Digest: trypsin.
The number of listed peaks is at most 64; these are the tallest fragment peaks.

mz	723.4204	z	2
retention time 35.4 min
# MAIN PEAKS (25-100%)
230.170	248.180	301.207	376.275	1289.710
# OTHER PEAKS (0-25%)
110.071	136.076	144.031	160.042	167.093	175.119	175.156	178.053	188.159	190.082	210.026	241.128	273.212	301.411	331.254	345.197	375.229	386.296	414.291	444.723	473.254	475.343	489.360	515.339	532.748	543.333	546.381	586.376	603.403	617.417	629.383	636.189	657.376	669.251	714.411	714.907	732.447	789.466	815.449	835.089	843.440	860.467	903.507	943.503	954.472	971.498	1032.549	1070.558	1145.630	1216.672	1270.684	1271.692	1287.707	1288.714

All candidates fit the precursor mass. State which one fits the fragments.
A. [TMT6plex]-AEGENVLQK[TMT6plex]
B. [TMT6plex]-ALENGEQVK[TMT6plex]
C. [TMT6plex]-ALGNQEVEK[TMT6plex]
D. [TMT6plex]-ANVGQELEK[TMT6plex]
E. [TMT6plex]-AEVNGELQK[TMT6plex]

The peptide is [TMT6plex]-ALENGEQVK[TMT6plex] (B). Count of matched b and y ions: 5 for A, 15 for B, 6 for C, 4 for D and 5 for E.

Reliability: secure
Annotation: 230.170 (whole tag), 273.212 (a1), 301.207 (b1), 376.275 (y1), 386.296 (a2), 414.291 (b2), 475.343 (y2), 515.339 (a3), 543.333 (b3), 586.376 (y3-NH3), 603.403 (y3), 629.383 (a4), 657.376 (b4), 714.907 (parent-NH3++), 732.447 (y4), 789.466 (y5), 815.449 (a6), 843.440 (b6), 903.507 (y6), 943.503 (a7), 954.472 (b7-NH3), 971.498 (b7), 1032.549 (y7), 1070.558 (b8), 1145.630 (y8)